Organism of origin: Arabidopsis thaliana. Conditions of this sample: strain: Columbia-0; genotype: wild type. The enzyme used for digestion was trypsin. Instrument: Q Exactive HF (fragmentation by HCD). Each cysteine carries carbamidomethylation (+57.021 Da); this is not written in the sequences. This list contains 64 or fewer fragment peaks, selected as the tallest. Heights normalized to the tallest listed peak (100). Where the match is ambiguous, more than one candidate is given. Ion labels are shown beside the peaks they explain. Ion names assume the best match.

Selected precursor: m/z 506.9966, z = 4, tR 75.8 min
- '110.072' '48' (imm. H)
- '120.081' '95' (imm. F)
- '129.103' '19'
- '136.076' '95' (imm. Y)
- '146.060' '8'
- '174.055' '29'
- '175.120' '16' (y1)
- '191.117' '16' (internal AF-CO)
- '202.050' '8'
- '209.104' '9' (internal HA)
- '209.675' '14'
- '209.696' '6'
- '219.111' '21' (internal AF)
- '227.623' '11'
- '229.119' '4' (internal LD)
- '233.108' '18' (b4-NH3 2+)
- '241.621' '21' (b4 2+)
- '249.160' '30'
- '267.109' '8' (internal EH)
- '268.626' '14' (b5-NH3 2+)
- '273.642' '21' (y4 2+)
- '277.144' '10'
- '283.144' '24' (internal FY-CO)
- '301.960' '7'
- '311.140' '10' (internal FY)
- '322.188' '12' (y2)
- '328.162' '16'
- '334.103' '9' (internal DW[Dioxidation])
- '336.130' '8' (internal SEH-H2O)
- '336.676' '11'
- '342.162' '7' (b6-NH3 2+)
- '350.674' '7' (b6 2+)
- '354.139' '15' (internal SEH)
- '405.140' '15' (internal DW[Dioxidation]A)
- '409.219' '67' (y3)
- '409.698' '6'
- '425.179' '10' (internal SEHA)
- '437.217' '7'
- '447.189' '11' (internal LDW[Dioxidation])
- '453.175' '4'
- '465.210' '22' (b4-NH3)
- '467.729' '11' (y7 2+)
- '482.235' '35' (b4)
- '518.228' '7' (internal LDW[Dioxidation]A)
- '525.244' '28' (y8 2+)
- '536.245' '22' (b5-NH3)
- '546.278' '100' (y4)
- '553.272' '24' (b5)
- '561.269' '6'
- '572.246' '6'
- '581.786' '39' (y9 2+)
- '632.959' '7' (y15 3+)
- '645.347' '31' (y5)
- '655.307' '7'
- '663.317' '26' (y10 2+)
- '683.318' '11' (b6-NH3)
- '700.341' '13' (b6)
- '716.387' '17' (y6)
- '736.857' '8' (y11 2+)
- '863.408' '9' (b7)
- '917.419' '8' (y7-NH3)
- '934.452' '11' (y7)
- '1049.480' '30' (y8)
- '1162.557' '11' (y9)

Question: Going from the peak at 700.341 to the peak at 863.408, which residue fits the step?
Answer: The two peaks differ by 163.067; this matches tyrosine (Y), residue mass 163.063.

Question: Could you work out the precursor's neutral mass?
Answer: Evaluating 4 × (m/z − 1.00728) gives 2023.957 Da.

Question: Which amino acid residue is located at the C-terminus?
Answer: That is arginine (R).

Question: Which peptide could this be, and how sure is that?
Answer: KSEHAFYLDW[Dioxidation]AVHSFR
Match probability: 90%

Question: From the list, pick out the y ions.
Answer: y1, y2, y3, y4, y5, y6, y7, y8, y9, y10, y11 and y15.

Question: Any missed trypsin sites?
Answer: 1 altogether: after K1.

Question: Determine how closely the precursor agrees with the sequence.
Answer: Theoretical m/z 506.9958; mass error +1.6 ppm.

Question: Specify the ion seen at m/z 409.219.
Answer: m/z 409.219 is identified as y3, representing the last 3 residues (SFR), charge 1+.